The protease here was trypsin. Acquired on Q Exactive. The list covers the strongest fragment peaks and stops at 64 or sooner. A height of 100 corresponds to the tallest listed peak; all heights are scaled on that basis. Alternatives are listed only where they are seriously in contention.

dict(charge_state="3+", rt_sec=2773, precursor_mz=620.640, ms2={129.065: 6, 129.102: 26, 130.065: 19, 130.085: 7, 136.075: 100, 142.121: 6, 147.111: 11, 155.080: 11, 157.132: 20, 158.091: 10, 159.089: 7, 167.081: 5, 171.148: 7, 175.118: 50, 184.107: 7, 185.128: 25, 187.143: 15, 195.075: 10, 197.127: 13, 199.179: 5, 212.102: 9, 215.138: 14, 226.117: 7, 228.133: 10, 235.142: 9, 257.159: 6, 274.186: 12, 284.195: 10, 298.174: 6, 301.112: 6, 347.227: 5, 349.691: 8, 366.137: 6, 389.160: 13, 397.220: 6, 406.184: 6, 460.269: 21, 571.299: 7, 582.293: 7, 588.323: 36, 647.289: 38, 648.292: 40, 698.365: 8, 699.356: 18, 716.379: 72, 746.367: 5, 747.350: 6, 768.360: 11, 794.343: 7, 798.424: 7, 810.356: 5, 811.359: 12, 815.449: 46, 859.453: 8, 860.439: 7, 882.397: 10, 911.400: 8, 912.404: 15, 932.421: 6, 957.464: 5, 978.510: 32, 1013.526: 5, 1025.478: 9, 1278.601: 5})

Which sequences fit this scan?
1) NPGNKANDAYVQQWVR: 0.99

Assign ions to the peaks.
m/z 136.075: immonium Y
m/z 155.080: int(PG)
m/z 158.091: y(1)-17
m/z 159.089: immonium W
m/z 175.118: y(1)
m/z 184.107: a(2)
m/z 195.075: b(2)-17
m/z 212.102: b(2)
m/z 228.133: int(VQ)
m/z 257.159: y(2)-17
m/z 274.186: y(2)
m/z 301.112: int(AND)
m/z 366.137: b(4)-17
m/z 397.220: int(PGNK)
m/z 406.184: b(8)^2+
m/z 460.269: y(3)
m/z 571.299: y(4)-17
m/z 582.293: b(6)
m/z 588.323: y(4)
m/z 699.356: y(5)-17
m/z 716.379: y(5)
m/z 794.343: b(8)-17
m/z 798.424: y(6)-17
m/z 811.359: b(8)
m/z 815.449: y(6)
m/z 882.397: b(9)
m/z 978.510: y(7)
m/z 1278.601: y(10)

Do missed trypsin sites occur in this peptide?
1: after K5.